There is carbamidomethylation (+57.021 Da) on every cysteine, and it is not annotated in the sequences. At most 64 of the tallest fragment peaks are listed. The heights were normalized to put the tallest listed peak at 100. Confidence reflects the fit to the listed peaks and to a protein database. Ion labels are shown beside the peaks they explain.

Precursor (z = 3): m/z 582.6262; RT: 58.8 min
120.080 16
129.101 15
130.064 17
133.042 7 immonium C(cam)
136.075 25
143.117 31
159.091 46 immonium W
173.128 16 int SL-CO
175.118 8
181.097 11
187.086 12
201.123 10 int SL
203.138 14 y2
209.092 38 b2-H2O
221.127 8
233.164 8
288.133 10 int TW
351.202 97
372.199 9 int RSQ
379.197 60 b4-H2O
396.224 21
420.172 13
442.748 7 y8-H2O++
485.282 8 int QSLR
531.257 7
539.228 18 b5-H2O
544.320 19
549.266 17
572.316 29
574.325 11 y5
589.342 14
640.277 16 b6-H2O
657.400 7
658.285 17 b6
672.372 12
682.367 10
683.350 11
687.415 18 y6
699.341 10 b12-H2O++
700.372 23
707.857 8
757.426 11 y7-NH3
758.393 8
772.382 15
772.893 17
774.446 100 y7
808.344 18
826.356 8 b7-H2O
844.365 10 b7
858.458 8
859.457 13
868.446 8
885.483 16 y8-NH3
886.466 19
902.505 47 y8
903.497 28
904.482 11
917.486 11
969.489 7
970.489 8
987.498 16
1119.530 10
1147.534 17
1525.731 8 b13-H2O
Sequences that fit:
1. EPGLCTWQSLRSQIA (good)
PTMs: only the fixed ones
Share of listed intensity explained: 44%
Bonds covered: 6 of 14
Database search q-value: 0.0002
Species: Homo sapiens
Observed mass: 1744.857 Da

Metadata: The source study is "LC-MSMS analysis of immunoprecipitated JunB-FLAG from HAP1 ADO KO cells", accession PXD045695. The sample was sourced from Homo sapiens. For digestion, trypsin was used. These are HCD spectra acquired on Orbitrap Eclipse.